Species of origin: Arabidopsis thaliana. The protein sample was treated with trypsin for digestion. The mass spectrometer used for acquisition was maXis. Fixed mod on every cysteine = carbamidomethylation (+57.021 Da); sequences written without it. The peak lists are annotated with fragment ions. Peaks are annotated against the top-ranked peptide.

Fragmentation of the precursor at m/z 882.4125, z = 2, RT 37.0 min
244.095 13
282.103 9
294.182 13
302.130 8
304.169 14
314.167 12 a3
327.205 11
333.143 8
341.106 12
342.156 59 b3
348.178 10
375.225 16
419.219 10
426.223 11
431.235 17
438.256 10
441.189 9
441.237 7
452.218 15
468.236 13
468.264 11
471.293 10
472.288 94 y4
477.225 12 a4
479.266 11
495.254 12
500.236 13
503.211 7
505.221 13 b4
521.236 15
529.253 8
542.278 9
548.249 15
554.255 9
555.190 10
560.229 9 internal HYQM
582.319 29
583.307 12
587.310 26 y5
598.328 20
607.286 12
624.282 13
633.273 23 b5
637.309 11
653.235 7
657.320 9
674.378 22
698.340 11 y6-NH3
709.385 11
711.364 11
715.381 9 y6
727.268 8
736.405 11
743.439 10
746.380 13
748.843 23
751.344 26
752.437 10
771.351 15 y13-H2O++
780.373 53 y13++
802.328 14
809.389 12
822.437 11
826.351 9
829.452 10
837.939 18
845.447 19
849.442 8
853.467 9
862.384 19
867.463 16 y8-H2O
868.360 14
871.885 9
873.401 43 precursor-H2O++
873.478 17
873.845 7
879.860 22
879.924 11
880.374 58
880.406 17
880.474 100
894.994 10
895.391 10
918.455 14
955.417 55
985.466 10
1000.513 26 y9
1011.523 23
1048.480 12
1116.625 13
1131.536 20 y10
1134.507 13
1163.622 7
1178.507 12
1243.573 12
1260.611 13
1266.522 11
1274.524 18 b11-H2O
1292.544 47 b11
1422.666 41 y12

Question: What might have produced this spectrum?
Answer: FGHYQMDGLQDPLSR (prob. 99%)